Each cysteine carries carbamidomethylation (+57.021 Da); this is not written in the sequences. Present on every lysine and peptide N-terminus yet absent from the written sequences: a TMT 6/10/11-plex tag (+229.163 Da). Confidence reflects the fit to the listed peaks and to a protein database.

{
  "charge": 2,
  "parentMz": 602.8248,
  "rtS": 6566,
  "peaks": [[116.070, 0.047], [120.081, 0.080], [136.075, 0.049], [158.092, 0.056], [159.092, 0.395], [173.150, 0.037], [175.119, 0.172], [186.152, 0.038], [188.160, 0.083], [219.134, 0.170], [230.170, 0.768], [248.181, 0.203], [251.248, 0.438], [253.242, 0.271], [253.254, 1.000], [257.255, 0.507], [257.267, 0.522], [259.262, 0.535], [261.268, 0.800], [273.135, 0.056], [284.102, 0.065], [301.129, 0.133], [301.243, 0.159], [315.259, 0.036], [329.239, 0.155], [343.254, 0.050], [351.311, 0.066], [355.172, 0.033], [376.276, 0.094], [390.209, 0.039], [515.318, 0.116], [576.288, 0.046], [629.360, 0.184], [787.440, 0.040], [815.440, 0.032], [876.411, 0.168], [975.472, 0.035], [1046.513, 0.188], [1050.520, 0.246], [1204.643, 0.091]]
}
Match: VWNWQSR
Match probability: 0.98
Modified residues: only the fixed ones
Mass error: -0.1 ppm
Matched intensity: 30%
Taxon: Mytilus galloprovincialis
Neutral mass: 1203.635 Da
Residues the ladder does not order: Q5-S6
Identified fragments: {"y1-NH3+": 158.09, "imm. W": 159.09, "y1+": 175.12, "cleaved tag": 230.17, "a1+": 301.24, "b1+": 329.24, "y3+": 390.21, "b2+": 515.32, "y4+": 576.29, "b3+": 629.36, "a4+": 787.44, "b4+": 815.44, "y6+": 876.41, "precursor+": 1204.64}

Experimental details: In terms of species, the sample is from Mytilus galloprovincialis. Recorded for this sample: material: oocytes; multiplexed conditions: seawater control, DMSO 1.5 M, ethylene glycol 1.5 M, each cryoprotectant with flash freezing or monitored slow freezing; fraction: 8. The protein sample was treated with trypsin for digestion. Measured on LTQ Orbitrap Elite.